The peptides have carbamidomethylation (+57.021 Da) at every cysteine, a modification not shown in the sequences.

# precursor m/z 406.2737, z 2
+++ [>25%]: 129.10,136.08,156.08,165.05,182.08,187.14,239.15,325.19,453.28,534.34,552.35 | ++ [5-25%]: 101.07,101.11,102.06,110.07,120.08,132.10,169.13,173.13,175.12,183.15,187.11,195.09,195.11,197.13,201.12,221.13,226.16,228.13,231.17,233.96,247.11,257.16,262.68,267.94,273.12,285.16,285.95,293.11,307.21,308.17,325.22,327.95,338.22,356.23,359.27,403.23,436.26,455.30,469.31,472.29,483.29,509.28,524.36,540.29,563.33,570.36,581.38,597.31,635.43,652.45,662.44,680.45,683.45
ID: KPVQKVL
Assignment confidence: 99%
Next best: none in contention
PTMs: none
Mass error: +0.2 ppm
Annotated peaks:
132.10: y1
231.17: y2
359.27: y3
683.45: y6
226.16: b2
325.22: b3
453.28: b4
581.38: b5
680.45: b6
469.31: y4-H2O
307.21: b3-H2O
436.26: b4-NH3
662.44: b6-H2O
101.11: a1
652.45: a6
101.07: Q immonium

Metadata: The sample comes from Caenorhabditis elegans. Sample details: strain: syp-4::ha(ie29); gfp::cosa-1(meIs8); genotype: HA-tagged SYP-4, GFP-tagged COSA-1; material: meiotic nuclei from germline; time: young adult (48 hours after L1); medium: peptone-enriched nematode growth medium with E. coli OP50; treatment: bait: anti-HA antibody (SYP-4::HA); extract: anti-HA immunoprecipitation, in-gel digestion. The peptides come from proteins digested with chymotrypsin.